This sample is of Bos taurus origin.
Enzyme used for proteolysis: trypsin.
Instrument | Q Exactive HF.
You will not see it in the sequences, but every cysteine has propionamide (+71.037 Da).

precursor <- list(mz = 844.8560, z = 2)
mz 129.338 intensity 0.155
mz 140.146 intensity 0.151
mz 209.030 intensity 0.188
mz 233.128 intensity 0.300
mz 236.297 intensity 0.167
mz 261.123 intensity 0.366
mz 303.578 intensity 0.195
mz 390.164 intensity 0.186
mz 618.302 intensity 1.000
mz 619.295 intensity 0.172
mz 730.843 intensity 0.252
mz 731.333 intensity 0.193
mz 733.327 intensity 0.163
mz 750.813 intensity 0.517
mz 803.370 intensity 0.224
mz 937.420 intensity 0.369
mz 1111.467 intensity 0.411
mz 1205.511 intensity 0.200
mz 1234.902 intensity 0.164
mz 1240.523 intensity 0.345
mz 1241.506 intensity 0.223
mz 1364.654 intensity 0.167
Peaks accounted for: {"618.302": "y6", "733.327": "y7 +D", "937.420": "y9 +GF", "1111.467": "y10 +C", "1240.523": "y11 +E", "750.813": "y13++ +PY", "233.128": "internal PY-CO", "261.123": "internal PY", "390.164": "internal PYE"}
What it could be:
1) TSPYECGFDPMGSAR 90%
Molecular formula: C71H105N19O25S2 | Error: +0.2 ppm | Explained intensity: 60%